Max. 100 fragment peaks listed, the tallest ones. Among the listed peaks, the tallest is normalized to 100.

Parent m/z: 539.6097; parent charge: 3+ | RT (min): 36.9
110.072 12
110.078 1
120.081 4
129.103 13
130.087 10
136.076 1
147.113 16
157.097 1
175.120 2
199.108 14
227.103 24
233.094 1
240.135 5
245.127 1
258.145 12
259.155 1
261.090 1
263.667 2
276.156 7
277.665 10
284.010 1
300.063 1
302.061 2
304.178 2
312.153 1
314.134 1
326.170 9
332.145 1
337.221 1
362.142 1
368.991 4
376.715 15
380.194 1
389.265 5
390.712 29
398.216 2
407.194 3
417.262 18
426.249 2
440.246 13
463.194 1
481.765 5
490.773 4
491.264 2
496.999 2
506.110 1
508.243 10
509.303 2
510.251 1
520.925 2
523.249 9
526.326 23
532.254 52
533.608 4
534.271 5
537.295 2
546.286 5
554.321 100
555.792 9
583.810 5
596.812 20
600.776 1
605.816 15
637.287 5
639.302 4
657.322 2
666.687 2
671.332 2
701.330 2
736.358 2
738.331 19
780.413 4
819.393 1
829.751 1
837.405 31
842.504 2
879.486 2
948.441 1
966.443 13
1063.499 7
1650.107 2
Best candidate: RFLHPEVTETMEK, 99%
Chemical formula: C71H113N19O22S | Calculated monoisotopic mass: 1615.8028 Da | Mass error: +2.7 ppm | Protein: Ubiquitin-like protein 4A (UBL4A, P11441) | Position in protein: 141-153 | Protein's organism: Homo sapiens | Precursor neutral mass: 1615.807 Da | Stretches of unproven order: R1-F2
Fragment annotation:
| m/z | ion |
|---|---|
| 110.072 | immonium H |
| 120.081 | immonium F |
| 129.103 | y1-H2O |
| 130.087 | y1-NH3 |
| 147.113 | y1 |
| 199.108 | internal PE-CO |
| 227.103 | internal PE |
| 233.094 | internal TM |
| 258.145 | y2-H2O |
| 261.090 | internal ME |
| 276.156 | y2 |
| 277.665 | b4++ |
| 304.178 | b2 |
| 314.134 | internal TET-H2O |
| 326.170 | internal PEV |
| 332.145 | internal TET |
| 362.142 | internal ETM |
| 389.265 | a3 |
| 390.712 | b6++ |
| 398.216 | internal FLH |
| 407.194 | y3 |
| 417.262 | b3 |
| 440.246 | b7++ |
| 481.765 | b8-H2O++ |
| 490.773 | b8++ |
| 508.243 | y4 |
| 523.249 | y9-H2O++ |
| 526.326 | a4 |
| 532.254 | y9++ |
| 533.608 | prec-H2O+++ |
| 537.295 | b4-NH3 |
| 546.286 | b9-H2O++ |
| 554.321 | b4 |
| 596.812 | b10-H2O++ |
| 600.776 | y10++ |
| 605.816 | b10++ |
| 637.287 | y5 |
| 657.322 | y11++ |
| 671.332 | b11++ |
| 738.331 | y6 |
| 780.413 | b6 |
| 819.393 | y7-H2O |
| 837.405 | y7 |
| 879.486 | b7 |
| 948.441 | y8-H2O |
| 966.443 | y8 |
| 1063.499 | y9 |

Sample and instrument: The sample comes from Homo sapiens. For these spectra the fragmentation method was HCD.